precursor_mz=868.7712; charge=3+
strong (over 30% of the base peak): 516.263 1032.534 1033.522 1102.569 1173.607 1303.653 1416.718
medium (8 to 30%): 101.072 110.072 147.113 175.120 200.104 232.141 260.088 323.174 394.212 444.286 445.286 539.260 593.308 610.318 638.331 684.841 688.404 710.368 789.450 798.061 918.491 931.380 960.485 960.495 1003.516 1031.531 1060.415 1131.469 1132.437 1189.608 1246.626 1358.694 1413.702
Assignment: VTSNHVAPPGAAAQGGGVDETTAQQIK
Confidence: 99%
Chemical formula: C109H178N34O40
Calculated monoisotopic mass: 2603.2940 Da
Mass error: -0.8 ppm
Backbone bonds with an ion: 14 of 26
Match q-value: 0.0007
Organism: Trypanosoma brucei
Measured neutral mass: 2603.292 Da
Order taken from the database: V1-H5, A7-G10, G17-V18, T22-I26
Fragment assignments:
ion	m/z
Imm-Q	101.072
Imm-H	110.072
y1	147.113
internal AQ	200.104
internal APPG	323.174
internal PPGAA	394.212
b5	539.260
b6	638.331
y6	688.404
y7	789.450
y8	918.491
b10	960.495
b11	1031.531
y9	1033.522
b12	1102.569
b13	1173.607
y11	1189.608
y12	1246.626
y13	1303.653
b15	1358.694
y14-H2O	1413.702

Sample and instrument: The sample derives from Trypanosoma brucei. Proteins were cut into peptides with trypsin. MS instrument: Q Exactive. Where isotope peaks gave a fragment's charge, it was converted to its singly charged m/z.